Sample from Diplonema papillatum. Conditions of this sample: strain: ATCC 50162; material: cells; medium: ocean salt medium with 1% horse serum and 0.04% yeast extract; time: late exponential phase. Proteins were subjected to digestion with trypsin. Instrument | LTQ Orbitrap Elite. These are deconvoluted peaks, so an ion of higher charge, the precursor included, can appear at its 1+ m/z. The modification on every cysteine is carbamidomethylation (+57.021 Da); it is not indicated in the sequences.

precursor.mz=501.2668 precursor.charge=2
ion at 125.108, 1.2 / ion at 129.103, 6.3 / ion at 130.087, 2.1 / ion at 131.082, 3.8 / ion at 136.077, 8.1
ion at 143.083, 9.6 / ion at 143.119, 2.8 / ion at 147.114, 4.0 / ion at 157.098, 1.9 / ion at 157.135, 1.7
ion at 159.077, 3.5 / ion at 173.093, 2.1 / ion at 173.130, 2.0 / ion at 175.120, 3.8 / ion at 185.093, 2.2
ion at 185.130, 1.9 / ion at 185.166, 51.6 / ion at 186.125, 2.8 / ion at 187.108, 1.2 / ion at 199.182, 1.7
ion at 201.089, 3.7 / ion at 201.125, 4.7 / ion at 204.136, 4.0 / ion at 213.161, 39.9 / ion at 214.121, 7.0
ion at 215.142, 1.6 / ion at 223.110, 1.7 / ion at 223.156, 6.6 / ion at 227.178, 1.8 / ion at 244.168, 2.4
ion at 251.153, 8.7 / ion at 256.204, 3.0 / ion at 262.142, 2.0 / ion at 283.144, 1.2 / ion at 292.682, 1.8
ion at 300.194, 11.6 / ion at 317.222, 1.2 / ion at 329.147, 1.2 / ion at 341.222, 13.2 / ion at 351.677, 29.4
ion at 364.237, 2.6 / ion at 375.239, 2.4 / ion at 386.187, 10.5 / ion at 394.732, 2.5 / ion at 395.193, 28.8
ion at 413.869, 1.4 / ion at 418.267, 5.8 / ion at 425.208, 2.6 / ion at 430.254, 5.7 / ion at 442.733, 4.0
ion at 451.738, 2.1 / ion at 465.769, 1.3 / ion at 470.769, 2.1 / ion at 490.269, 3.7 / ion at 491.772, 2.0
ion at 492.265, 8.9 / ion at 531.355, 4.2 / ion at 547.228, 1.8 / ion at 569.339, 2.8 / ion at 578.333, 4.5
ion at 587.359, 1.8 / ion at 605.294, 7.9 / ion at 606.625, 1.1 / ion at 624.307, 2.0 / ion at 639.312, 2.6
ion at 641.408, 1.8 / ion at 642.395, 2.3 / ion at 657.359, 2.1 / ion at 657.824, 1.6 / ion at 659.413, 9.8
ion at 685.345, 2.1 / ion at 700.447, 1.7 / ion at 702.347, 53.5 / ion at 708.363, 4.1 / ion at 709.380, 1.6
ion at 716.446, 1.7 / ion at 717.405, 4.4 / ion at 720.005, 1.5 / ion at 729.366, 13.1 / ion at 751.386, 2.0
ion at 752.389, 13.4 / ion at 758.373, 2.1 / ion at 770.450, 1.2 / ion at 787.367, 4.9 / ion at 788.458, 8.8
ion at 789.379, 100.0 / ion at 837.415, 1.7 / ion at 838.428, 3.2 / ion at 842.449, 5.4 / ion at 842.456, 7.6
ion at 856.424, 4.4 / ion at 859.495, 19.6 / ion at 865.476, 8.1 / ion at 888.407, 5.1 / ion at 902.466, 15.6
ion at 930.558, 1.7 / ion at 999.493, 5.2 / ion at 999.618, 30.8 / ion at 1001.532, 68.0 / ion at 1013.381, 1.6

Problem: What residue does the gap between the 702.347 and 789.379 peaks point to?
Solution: They sit 87.032 apart, and that matches serine (S) (residue mass 87.032).

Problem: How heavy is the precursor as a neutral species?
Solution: Using (m/z − 1.00728) × 2, the mass is 1000.519 Da.

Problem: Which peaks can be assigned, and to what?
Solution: {"175.120": "y1 +R", "375.239": "y3 +TV", "490.269": "y4 +D", "605.294": "y5 +D", "702.347": "y6 +P", "351.677": "y6^2+", "789.379": "y7 +S", "395.193": "y7^2+", "902.466": "y8 +L", "451.738": "y8^2+", "213.161": "b2 +VL", "300.194": "b3 +S", "386.187": "y7-H2O^2+", "442.733": "y8-H2O^2+", "185.166": "a2", "492.265": "prec-H2O^2+", "1001.532": "prec", "157.098": "int(SP-CO)", "173.130": "int(LS-CO)", "185.093": "int(SP)", "201.125": "int(LS)"}

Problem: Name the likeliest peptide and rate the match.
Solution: VLSPDDTVR
Match confidence: confident, 99%

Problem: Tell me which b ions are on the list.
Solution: b2 and b3.

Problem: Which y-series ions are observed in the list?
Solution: y1, y3, y4, y5, y6, y7 and y8.